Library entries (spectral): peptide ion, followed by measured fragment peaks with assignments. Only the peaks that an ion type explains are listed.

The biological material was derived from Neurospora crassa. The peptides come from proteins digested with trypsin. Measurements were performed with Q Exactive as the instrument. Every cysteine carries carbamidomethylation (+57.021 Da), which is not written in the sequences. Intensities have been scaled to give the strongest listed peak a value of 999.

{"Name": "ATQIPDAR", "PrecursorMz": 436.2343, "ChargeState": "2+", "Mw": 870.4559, "x": [101.072, 112.087, 145.098, 155.082, 158.093, 173.092, 175.120, 183.149, 185.092, 211.145, 212.103, 213.087, 229.132, 229.622, 230.113, 246.157, 283.141, 284.125, 301.151, 341.188, 344.154, 361.187, 441.211, 458.237, 571.322, 681.370, 682.349, 699.382], "RelativeIntensity": [301, 42, 102, 198, 53, 75, 265, 64, 18, 12, 67, 44, 18, 85, 76, 999, 169, 53, 46, 17, 13, 10, 78, 368, 157, 20, 60, 95], "ann": ["imm Q", "imm R-NH3", "a2", "b2-H2O", "y1-NH3", "b2", "y1", "internal-IP-CO", "internal-PD-CO", "internal-IP", "internal-TQ-H2O", "internal-PD", "y2-NH3", "y4 2+", "internal-TQ", "y2", "b3-H2O", "b3-NH3", "b3", "y6-H2O 2+", "y3-NH3", "y3", "y4-NH3", "y4", "y5", "y6-H2O", "y6-NH3", "y6"]}
Reliability: 0.99

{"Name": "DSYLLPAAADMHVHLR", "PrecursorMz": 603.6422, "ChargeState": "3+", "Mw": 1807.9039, "x": [104.054, 110.072, 115.087, 136.076, 141.103, 143.082, 158.093, 169.098, 175.072, 175.120, 183.150, 199.181, 203.067, 211.144, 214.120, 227.177, 240.135, 249.161, 251.152, 258.110, 277.156, 288.203, 311.173, 348.120, 366.131, 396.722, 425.264, 479.219, 489.751, 524.336, 525.271, 560.787, 609.316, 661.392, 792.431, 907.459, 978.501, 1049.536, 1120.575, 1217.626], "RelativeIntensity": [142, 209, 35, 999, 165, 35, 38, 173, 61, 361, 44, 69, 52, 44, 40, 37, 148, 71, 37, 31, 57, 81, 37, 281, 146, 40, 147, 53, 47, 92, 89, 68, 172, 128, 150, 100, 115, 131, 79, 36], "ann": ["imm M", "imm H", "internal-AA-CO", "imm Y", "internal-PA-CO", "internal-AA", "y1-NH3", "internal-PA", "a2", "y1", "internal-LP-CO", "internal-LL-CO", "b2", "internal-LP", "internal-AAA", "internal-LL", "internal-PAA", "internal-YL-CO", "internal-HL", "internal-AAD", "internal-YL", "y2", "internal-PAAA", "b3-H2O", "b3", "y6 2+", "y3", "b4", "y8 2+", "y4", "y9 2+", "y10 2+", "y11 2+", "y5", "y6", "y7", "y8", "y9", "y10", "y11"]}
Reliability: 0.99

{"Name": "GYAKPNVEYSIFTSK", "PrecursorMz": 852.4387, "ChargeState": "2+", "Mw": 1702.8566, "x": [120.081, 129.103, 130.087, 136.076, 147.113, 193.098, 216.134, 221.093, 234.146, 292.130, 311.173, 335.194, 392.182, 440.215, 464.251, 482.261, 682.376, 845.438, 859.430, 974.485, 1073.548, 1284.649], "RelativeIntensity": [81, 999, 21, 179, 93, 176, 17, 179, 79, 43, 84, 89, 18, 110, 19, 76, 51, 16, 15, 37, 17, 123], "ann": ["imm F", "y1-H2O", "y1-NH3", "imm Y", "y1", "a2", "y2-H2O", "b2", "y2", "b3", "internal-PNV", "y3", "internal-VEY", "internal-PNVE", "y4-H2O", "y4", "y6", "y7", "b8", "y8", "y9", "y11"]}
Reliability: 0.99